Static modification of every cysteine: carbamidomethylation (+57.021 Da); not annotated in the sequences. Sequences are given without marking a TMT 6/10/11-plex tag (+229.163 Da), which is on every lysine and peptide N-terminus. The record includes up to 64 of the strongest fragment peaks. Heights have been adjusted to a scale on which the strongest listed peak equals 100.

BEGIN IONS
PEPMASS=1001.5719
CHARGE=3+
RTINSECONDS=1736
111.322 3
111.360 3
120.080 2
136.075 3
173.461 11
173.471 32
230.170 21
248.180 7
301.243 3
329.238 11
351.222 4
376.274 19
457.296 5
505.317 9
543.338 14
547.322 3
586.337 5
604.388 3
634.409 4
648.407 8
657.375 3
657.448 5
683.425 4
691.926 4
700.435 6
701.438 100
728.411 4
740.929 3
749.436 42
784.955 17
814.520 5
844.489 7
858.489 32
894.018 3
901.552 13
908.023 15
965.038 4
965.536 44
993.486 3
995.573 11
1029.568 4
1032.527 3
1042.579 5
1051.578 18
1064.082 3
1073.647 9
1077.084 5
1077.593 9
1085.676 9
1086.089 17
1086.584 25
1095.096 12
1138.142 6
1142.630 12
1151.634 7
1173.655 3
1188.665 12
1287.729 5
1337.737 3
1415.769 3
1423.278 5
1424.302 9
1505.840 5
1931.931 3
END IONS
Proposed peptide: VQEAAKPISDAFVDATSIPVEK, 0.99
Formula: C127[13C]12H227N28[15N]3O41; Theoretical neutral mass: 3001.6944 Da; Intensity explained: 79%; Neutral mass: 3001.694 Da; Order not shown by the fragments: P7-I8, A15-T16
Annotated peaks: 376.274 y1 | 505.317 y2 | 604.388 y3 | 701.438 y4 | 351.222 y4²⁺ | 814.520 y5 | 901.552 y6 | 1073.647 y8 | 1188.665 y9 | 1287.729 y10 | 1505.840 y12 | 1138.142 y17²⁺ | 1337.737 y21²⁺ | 329.238 b1 | 457.296 b2 | 586.337 b3 | 657.375 b4 | 728.411 b5 | 1085.676 b6 | 543.338 b6²⁺ | 648.407 b8²⁺ | 691.926 b9²⁺ | 749.436 b10²⁺ | 784.955 b11²⁺ | 858.489 b12²⁺ | 908.023 b13²⁺ | 965.536 b14²⁺ | 1051.578 b16²⁺ | 1095.096 b17²⁺ | 1151.634 b18²⁺ | 683.425 y4-H2O | 740.929 b10-NH3²⁺ | 1042.579 b16-H2O²⁺ | 1086.089 b17-H2O²⁺ | 1086.584 b17-NH3²⁺ | 1142.630 b18-H2O²⁺ | 301.243 a1 | 995.573 p-H2O³⁺ | 120.080 imm. F | 230.170 cleaved tag

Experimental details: This one is from Thermochaetoides thermophila. Sample conditions: strain: CGMCC 3.17990; material: mycelium; medium: CCM medium; time: 3 days growth; temperature: 30, 50 and 55 °C mixed in one TMT set; fraction: 3. Digested with trypsin. Instrument: Q Exactive Plus (fragmentation by HCD).